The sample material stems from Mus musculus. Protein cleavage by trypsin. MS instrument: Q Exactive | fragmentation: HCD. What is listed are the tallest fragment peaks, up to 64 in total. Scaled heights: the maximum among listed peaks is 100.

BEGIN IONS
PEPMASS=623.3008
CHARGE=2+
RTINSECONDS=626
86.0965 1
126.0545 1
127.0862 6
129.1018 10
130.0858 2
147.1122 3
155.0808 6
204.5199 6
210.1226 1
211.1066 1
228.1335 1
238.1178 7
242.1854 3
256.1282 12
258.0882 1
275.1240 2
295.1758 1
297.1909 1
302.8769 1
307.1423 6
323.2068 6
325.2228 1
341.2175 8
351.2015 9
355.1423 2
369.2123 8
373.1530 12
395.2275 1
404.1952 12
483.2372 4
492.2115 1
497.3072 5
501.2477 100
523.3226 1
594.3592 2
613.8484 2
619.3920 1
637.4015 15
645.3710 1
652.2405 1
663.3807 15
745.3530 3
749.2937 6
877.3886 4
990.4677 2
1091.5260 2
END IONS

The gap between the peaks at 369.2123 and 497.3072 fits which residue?
For a gap of 128.0949, the match is lysine (K), with residue mass 128.0950.

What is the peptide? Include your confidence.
{"GPTIKPC(triox)PPC(cam)K": 0.90}

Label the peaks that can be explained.
immonium L/I 86.10
a2 127.09
y1-H2O 129.10
y1-NH3 130.09
y1 147.11
b2 155.08
a3 228.13
b3-H2O 238.12
int(IK) 242.19
b3 256.13
int(PC(cam)) 258.09
y2 307.14
a4 341.22
b4-H2O 351.20
int(PPC(cam)) 355.14
b4 369.21
y3 404.20
y4-H2O 483.24
b5 497.31
y4 501.25
b6 594.36
y5 652.24
b7 745.35
y6 749.29
y7 877.39
y8 990.47
y9 1091.53

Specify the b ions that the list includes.
b2, b3, b4, b5, b6 and b7.

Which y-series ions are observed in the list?
y1, y2, y3, y4, y5, y6, y7, y8 and y9.